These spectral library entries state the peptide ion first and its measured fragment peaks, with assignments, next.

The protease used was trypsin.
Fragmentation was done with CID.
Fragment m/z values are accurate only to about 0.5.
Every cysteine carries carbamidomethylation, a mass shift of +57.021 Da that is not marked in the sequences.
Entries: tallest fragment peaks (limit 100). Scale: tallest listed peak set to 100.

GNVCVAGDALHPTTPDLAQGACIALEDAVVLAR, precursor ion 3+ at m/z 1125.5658
661.4  24
864.1  21
872.5  44 [y8]
876.6  21 [y17-H2O 2+]
889.3  26
946.8  31
960.0  62
967.3  25
979.9  31
982.4  21 [y29 3+ or y19-H2O 2+]
985.5  31 [y9]
986.8  26
991.7  51 [y19 2+]
993.4  46
1008.2  23
1024.0  38
1029.7  21
1032.2  37
1034.7  41
1042.4  31 [y20 2+]
1046.5  47
1050.6  51
1052.5  45
1056.5  94 [y10]
1057.6  53 [y10 isotope]
1058.8  25
1065.4  69
1067.6  37
1071.5  40
1072.4  23
1073.5  26
1074.3  35
1075.2  57
1076.3  93
1077.1  39
1079.9  39
1084.5  52
1085.3  62
1086.2  65
1088.5  46
1089.7  72
1091.0  24
1092.5  100 [y21 2+]
1093.9  25
1095.0  49
1097.9  97
1098.7  75
1100.3  41
1102.0  30
1103.8  85 [b22 2+]
1104.9  40
1106.8  55
1107.8  70
1108.6  58
1130.3  23
1151.9  38
1157.6  22
1160.0  45 [b23 2+]
1165.2  21
1166.5  21
1172.5  34
1186.8  60
1188.2  30
1195.5  41
1196.2  41
1209.9  29 [y23 2+]
1221.7  22
1223.0  44
1239.5  32
1240.5  48
1243.7  32
1252.6  30
1266.7  23
1268.0  21
1288.8  25
1295.7  40
1307.7  24 [b26-H2O 2+]
1309.7  24
1316.7  29 [b26 2+]
1329.7  32 [y12]
1331.3  40
1334.9  29
1339.6  28
1359.1  31 [y26 2+]
1363.8  21
1388.0  46 [y27 2+]
1388.7  23
1393.6  30 [b14]
1401.5  30
1414.4  36
1423.5  25 [y28 2+]
1444.2  36
1457.8  53 [y14]
1458.9  46 [y14 isotope]
1459.7  37
1472.8  52 [y29 2+]
1479.6  28
1509.2  31
1553.3  25 [y30 2+]
1566.2  30
Estimated probability: 99%

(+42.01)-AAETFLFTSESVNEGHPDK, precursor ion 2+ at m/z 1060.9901
359.2  23 [y3]
397.1  34 [b4-H2O]
415.2  10 [b4]
544.2  71 [b5-H2O]
545.2  18 [b5-H2O isotope]
553.2  10 [y5]
562.1  25 [b5]
675.3  52 [b6]
676.3  13 [b6 isotope]
772.1  11
780.3  11 [y14 2+]
796.4  26 [y7]
818.1  12
822.4  29 [b7]
833.7  10
845.4  16
853.8  9 [y15 2+]
860.9  10
873.4  10
882.7  12
895.3  30 [y8]
902.5  10
904.2  22
905.0  19
908.4  11
920.2  13
923.1  31 [b8]
924.4  14
928.1  15
938.0  9
942.2  11
946.2  11
949.0  12
950.1  12
961.2  17
963.0  13
968.0  14
969.1  15 [y17 2+]
974.5  14
975.4  10
978.7  11
982.4  51 [y9]
983.4  16 [y9 isotope]
989.1  14
990.1  21
991.1  10
992.3  26 [b9-H2O]
995.5  18
996.7  11
1000.0  12
1002.7  9
1004.4  17 [y18 2+]
1007.9  26
1009.0  10
1010.1  21
1011.3  18
1012.1  27
1015.5  11
1016.5  24
1018.2  15
1019.3  26
1020.2  41
1021.0  11
1022.2  29
1023.2  12
1025.1  36
1026.0  34
1028.9  17
1030.2  18
1031.0  9
1033.1  28
1034.1  9
1034.9  25
1036.8  20
1038.1  13
1043.2  82
1043.9  45
1051.9  21 [parent-H2O 2+]
1111.6  33 [y10]
1116.0  12
1164.5  10
1198.5  48 [y11]
1199.6  20 [y11 isotope]
1257.6  9
1258.5  9
1290.5  9
1299.5  100 [y12]
1300.6  44 [y12 isotope]
1356.3  12
1428.6  11 [y13-H2O]
1429.7  10 [y13-H2O isotope]
1446.6  77 [y13]
1447.6  20 [y13 isotope]
1500.8  10
1559.6  37 [y14]
1560.8  17
1706.7  10 [y15]
1762.8  47 [b16]
1763.8  21 [b16 isotope]
1974.8  11 [b18]
Estimated probability: 99%

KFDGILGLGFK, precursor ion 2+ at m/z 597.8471
260.0  6
345.2  13
355.1  5
374.2  7 [b3-NH3]
385.9  8
391.2  6 [b3]
431.4  6
432.2  6
465.4  6
481.3  6
485.5  6
491.8  6
497.3  5
498.2  7
504.5  24
509.7  7
512.0  8
516.9  8
521.3  8 [y5]
522.4  5
525.2  5
526.3  10
528.4  5
530.4  7
531.9  9
535.2  6
536.3  6
543.1  7
544.2  21 [b5-NH3]
545.3  15
547.7  8
551.0  9
552.4  13
553.2  5
555.0  9
556.5  19
558.8  11
560.2  6
561.5  18
562.4  29
563.2  30
564.5  9
566.2  19
567.2  13
569.4  6
570.7  24
571.7  45
572.5  15
573.5  5
575.1  7
576.7  18
578.2  12
579.2  21
580.0  44
580.9  26
581.9  10
582.9  8
585.3  17
586.1  34
587.2  21
588.5  100 [parent-H2O 2+]
589.5  66
591.1  25
592.1  10
625.4  6
634.5  14 [y6]
635.4  10
636.4  7
649.3  6
652.3  5
657.5  8
658.5  8
659.4  6
674.5  8 [b6]
677.7  6
690.4  6
695.8  7
698.8  6
705.7  7
719.3  5
742.4  8
743.4  6
747.5  10 [y7]
763.3  7
779.4  6
787.4  9
788.7  5
789.7  6
796.2  6
804.4  19 [y8]
805.5  7 [y8 isotope]
820.5  17
821.4  38
822.5  17
823.7  8
919.4  19 [y9]
920.5  5 [y9 isotope]
991.6  7
1066.6  29 [y10]
1067.6  12 [y10 isotope]
Estimated probability: 99%

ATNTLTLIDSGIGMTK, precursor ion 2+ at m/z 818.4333
314.1  18
436.2  22 [y4]
490.3  9
501.2  15 [b5]
502.4  9
505.1  10
584.2  13 [b6-H2O]
606.3  29 [y6]
607.2  13 [y6 isotope]
618.2  10
662.1  10
664.6  9
679.4  12
688.6  9
693.5  28 [y7]
694.4  21
695.9  9
697.4  23 [b7-H2O]
698.4  24 [b7-NH3]
703.0  35
704.4  25
705.2  10
708.5  12
715.2  24
721.0  12
729.3  9
732.3  10
735.1  14
736.1  16
743.3  11
745.5  20
748.6  12
751.4  14
758.6  18
761.3  9
763.4  12
765.4  25
766.4  17
769.0  11
769.9  9
774.6  17
776.7  21
777.7  15
779.2  9
782.3  15
783.4  46 [y15 2+]
784.4  15
785.4  10
786.1  15
787.2  20
790.2  13
791.4  91
792.3  50
793.2  25
796.1  10
797.2  13
798.5  12
799.6  30
800.4  58
801.0  28
801.9  34
802.6  10
803.4  9
805.3  16
806.3  27
807.2  28
808.5  51 [y8]
809.6  100 [parent-H2O 2+]
859.8  9
868.6  13
874.6  9
878.4  15
893.6  9
911.9  15
921.5  64 [y9]
922.5  21 [y9 isotope]
943.4  16 [b9]
948.0  11
952.5  9
957.6  10
958.6  10
962.3  10
965.3  14
972.3  9
975.5  10
979.6  9
1015.4  10
1024.9  12
1030.5  12 [b10]
1033.5  10
1034.5  25 [y10]
1035.7  11 [y10 isotope]
1050.5  21
1087.7  9
1121.1  10
1135.6  69 [y11]
1136.6  27 [y11 isotope]
1200.6  26 [b12]
1201.5  11 [b12 isotope]
1323.6  10
Estimated probability: 99%